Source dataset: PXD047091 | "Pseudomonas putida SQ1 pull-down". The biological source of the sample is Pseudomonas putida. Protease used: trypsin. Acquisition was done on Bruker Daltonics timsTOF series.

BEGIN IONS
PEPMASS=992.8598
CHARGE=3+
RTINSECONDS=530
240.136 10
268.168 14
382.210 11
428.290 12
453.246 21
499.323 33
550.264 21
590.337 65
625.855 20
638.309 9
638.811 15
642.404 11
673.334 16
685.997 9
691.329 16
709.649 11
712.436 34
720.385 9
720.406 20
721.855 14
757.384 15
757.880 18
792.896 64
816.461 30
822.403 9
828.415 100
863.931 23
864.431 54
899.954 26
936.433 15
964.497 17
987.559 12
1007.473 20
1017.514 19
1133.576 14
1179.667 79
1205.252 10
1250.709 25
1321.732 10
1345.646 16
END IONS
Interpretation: FYAPAPM(ox)AAAPAAAPVAAAAPVAEAAAAAPALK
ID confidence: 85%
Other contenders: something unlisted, 15%
PTMs: oxidation on M7
Elemental formula: C137H214N34O38S
Theoretical neutral mass: 2975.5579 Da
Error: -0.1 ppm
Share of listed intensity explained: 38%
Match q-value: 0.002
Measured neutral mass: 2975.558 Da
Specificity: one end was not made by the enzyme
Identified fragments:
mz,ion
1179.667,y13
590.337,y13^2+
712.436,y8
499.323,y5
1250.709,y14
550.264,b5
1007.473,b10
625.855,y14^2+
936.433,b9
268.168,int(APV)
428.290,y4
1321.732,y15
240.136,int(APA)